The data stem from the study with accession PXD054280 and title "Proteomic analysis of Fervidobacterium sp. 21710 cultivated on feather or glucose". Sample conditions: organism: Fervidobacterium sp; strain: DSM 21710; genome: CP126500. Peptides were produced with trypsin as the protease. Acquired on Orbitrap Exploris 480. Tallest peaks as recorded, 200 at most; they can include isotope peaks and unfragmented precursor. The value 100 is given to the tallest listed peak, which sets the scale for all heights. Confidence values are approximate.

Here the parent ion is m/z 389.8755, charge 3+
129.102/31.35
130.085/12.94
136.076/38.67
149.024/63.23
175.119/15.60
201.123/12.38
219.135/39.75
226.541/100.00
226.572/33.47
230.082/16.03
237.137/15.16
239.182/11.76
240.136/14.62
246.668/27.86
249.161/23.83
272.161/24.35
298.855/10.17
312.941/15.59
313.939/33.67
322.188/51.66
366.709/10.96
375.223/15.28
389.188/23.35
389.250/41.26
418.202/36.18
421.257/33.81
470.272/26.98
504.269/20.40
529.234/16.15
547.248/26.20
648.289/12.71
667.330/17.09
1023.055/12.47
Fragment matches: [(322.19, "b3+"), (418.20, "y3+"), (421.26, "b4+"), (547.25, "y4+"), (529.23, "y4-H2O+"), (175.12, "y1+"), (648.29, "y5+"), (366.71, "b7-H2O++")]
Peptide: ALHVVTENER
ID confidence: 99%
Could also be: none in contention
Modifications: none
Monoisotopic mass: 1166.6044 Da
Share of listed intensity explained: 23%
Bonds covered: 6 of 9
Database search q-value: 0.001
Measured neutral mass: 1166.605 Da
Stretches of unproven order: A1-H3, N8-E9